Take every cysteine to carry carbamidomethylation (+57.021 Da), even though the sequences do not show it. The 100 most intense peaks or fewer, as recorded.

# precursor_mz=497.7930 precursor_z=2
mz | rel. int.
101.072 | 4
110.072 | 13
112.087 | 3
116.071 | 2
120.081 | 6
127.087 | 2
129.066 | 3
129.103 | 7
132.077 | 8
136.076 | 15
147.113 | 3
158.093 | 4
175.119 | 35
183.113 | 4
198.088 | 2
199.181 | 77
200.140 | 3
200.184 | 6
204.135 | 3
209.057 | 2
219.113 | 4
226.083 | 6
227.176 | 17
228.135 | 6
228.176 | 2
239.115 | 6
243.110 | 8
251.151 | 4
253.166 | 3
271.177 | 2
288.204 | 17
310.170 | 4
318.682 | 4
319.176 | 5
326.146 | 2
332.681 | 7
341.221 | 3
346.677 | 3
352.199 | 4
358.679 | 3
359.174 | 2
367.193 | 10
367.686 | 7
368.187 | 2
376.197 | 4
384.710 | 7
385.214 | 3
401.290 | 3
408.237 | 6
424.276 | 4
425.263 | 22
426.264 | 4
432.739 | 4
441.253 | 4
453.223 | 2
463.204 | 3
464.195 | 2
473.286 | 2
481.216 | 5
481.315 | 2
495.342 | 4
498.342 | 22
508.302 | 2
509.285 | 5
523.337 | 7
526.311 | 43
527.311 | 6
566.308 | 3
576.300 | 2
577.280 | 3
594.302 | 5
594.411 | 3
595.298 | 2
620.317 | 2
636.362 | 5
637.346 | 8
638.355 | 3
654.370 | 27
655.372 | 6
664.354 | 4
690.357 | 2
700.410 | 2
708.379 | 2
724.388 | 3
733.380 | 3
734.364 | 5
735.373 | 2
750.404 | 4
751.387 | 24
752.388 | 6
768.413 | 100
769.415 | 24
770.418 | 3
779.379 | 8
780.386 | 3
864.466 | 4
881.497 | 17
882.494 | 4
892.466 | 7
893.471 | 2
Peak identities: 175.119 is y1 +R, 288.204 is y2 +L, 425.263 is y3 +H, 526.311 is y4 +T, 654.370 is y5 +Q, 768.413 is y6 +N, 384.710 is y6++, 881.497 is y7 +L, 441.253 is y7++, 227.176 is b2 +LL, 341.221 is b3 +N, 158.093 is y1-NH3, 271.177 is y2-NH3, 408.237 is y3-NH3, 508.302 is y4-H2O, 509.285 is y4-NH3, 636.362 is y5-H2O, 637.346 is y5-NH3, 318.682 is y5-H2O++, 319.176 is y5-NH3++, 750.404 is y6-H2O, 751.387 is y6-NH3, 376.197 is y6-NH3++, 864.466 is y7-NH3, 432.739 is y7-NH3++, 690.357 is b6-NH3, 199.181 is a2, 200.140 is int. LN-CO, 228.135 is int. LN, 239.115 is int. TH, 243.110 is int. NQ, 251.151 is int. HL, 352.199 is int. THL, 481.216 is int. NQTH, 101.072 is Q immonium, 110.072 is H immonium, 112.087 is R-NH3 immonium, 200.184 is a2 M+1, 385.214 is y6++ M+1, 426.264 is y3 M+1, 527.311 is y4 M+1, 638.355 is y5-NH3 M+1, 655.372 is y5 M+1, 752.388 is y6-NH3 M+1, 769.415 is y6 M+1, 770.418 is y6 M+2, 882.494 is y7 M+1
Putative IDs:
1. LLNQTHLR (confident)
Elemental formula: C43H75N15O12; Calculated monoisotopic mass: 993.5720 Da; Error: -0.5 ppm; Matched intensity: 72%; Bonds covered: 7 of 7; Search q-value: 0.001; Protein match: Elongation factor 3 (NCU07922, Q7S9Z6); Measured neutral mass: 993.571 Da; Specificity: one end was not made by the enzyme; Order taken from the database: none

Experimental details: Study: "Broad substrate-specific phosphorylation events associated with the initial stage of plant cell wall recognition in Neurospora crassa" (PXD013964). Biological source: Neurospora crassa. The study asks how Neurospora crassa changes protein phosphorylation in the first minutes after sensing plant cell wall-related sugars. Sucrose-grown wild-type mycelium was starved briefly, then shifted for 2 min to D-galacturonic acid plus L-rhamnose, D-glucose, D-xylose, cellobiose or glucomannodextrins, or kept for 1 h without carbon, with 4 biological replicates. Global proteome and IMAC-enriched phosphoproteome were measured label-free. Recorded for this sample: strain: FGSC 2489; genotype: wild type; medium: Vogel's salts, pre-grown on 2% sucrose; treatment: D-xylose; dose: 2 mM; time: 2 minute. Protein digestion was performed with trypsin. Instrument: Q Exactive.